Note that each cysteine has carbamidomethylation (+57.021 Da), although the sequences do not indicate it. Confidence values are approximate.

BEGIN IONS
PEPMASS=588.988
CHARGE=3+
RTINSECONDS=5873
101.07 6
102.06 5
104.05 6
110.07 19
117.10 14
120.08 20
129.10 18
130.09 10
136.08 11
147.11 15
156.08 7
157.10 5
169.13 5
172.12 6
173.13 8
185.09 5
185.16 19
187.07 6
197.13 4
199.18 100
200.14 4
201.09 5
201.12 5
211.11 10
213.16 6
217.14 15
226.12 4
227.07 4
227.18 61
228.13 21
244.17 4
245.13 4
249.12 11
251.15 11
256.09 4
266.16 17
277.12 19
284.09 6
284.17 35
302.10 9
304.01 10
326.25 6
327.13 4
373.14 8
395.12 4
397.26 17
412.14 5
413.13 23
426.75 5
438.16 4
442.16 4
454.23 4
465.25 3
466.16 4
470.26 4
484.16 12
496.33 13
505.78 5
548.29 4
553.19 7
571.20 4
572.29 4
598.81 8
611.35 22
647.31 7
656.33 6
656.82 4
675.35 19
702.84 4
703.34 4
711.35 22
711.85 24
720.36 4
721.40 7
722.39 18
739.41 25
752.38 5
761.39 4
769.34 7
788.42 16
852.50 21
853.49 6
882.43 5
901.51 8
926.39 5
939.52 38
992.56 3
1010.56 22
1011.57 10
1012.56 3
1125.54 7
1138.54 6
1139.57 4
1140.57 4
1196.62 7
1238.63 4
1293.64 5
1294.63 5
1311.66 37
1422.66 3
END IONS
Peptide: ILVQN[+0.9840]GEASLQDVLHK (confidence 0.99)
PTMs: deamidation on N5
Calculated monoisotopic mass: 1763.9418 Da
Taxon: Helicobacter cinaedi
Measured neutral mass: 1763.942 Da
Annotation: y1 147.11, y2 284.17, y3 397.26, y4 496.33, y5 611.35, y6 739.41, y7 852.50, y7^2+ 426.75, y8 939.52, y8^2+ 470.26, y9 1010.56, y9^2+ 505.78, y11 1196.62, y11^2+ 598.81, y12 1311.66, y12^2+ 656.33, y13^2+ 720.36, b2 227.18, b3 326.25, y1-H2O 129.10, y1-NH3 130.09, y2-H2O 266.16, y6-H2O 721.40, y6-NH3 722.39, y9-H2O 992.56, y12-H2O 1293.64, y12-NH3 1294.63, y12-H2O^2+ 647.31, y13-H2O^2+ 711.35, y13-NH3^2+ 711.85, y14-NH3^2+ 761.39, a2 199.18, SL-CO internal 173.13, LV-CO internal 185.16, GE internal 187.07, VQ-CO internal 200.14, EA internal 201.09, SL internal 201.12, LV internal 213.16, VQ internal 228.13, LH internal 251.15, N[+0.9840]GE-H2O internal 284.09, N[+0.9840]GE internal 302.10, N[+0.9840]GEA internal 373.14, DVLH internal 465.25, Imm-Q 101.07, Imm-E 102.06, Imm-H 110.07

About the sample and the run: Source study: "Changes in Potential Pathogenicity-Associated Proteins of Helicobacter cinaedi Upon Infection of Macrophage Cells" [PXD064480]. The origin of the sample is Helicobacter cinaedi CCUG 18818 = ATCC BAA-847. Bacterial cells lysed in SDS/urea, reduced with DTT, alkylated with iodoacetamide, trypsin digested, StageTip desalted; nanoLC on 50 cm C18 column, Q Exactive HF-X DDA top-15 HCD; Mascot and X! Tandem search. The sample: strain: ATCC BAA-847. The protease here was trypsin.